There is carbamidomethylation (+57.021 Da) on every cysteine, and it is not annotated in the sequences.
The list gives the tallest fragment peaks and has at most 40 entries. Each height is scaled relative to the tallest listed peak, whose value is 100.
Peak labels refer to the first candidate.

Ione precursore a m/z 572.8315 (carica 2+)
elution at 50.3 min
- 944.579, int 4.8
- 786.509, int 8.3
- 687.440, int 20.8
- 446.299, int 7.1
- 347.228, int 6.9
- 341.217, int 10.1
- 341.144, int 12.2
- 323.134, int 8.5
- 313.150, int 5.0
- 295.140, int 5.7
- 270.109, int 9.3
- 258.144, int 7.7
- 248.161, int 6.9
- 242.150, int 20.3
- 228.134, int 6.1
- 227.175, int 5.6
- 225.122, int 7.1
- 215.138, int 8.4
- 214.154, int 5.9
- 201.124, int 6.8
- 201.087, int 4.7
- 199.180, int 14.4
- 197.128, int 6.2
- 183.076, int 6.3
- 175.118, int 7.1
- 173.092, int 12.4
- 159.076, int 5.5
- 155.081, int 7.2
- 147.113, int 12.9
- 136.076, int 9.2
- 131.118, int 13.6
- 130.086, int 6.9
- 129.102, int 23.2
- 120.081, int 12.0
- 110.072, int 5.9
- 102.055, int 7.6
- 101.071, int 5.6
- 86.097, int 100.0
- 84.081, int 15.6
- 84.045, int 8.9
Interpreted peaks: 147.113 is y1 +K, 248.161 is y2 +T, 347.228 is y3 +V, 446.299 is y4 +V, 687.440 is y6 +LQ, 786.509 is y7 +V, 944.579 is y9 +SA, 201.087 is b2 +EA, 129.102 is y1-H2O, 130.086 is y1-NH3, 183.076 is b2-H2O, 270.109 is b3-H2O, 341.144 is b4-H2O, 102.055 is a1, 173.092 is a2, 159.076 is internal AS, 201.124 is internal VT, 214.154 is internal LQ-CO, 228.134 is internal QV, 242.150 is internal LQ, 258.144 is internal SAV, 341.217 is internal VLQ, 84.045 is immonium E-H2O, 84.081 is immonium K-NH3, 86.097 is immonium L/I, 101.071 is immonium Q
First choice: EASAVLQVVTK
Conf.: confident, 99%
Modified residues: none | Formula: C50H89N13O17 | Theoretical neutral mass: 1143.6499 Da | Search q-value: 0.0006 | Source protein: Ribosomal protein S6 kinase (DPMN_046043, A0A9D4I1X2) | Position in protein: 509-519 | Species: Dreissena polymorpha | Precursor neutral mass: 1143.648 Da

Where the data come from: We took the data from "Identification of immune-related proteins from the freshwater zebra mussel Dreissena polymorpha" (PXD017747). The biological source of the sample is Dreissena polymorpha. The digest was prepared with trypsin. Recorded on Q Exactive HF.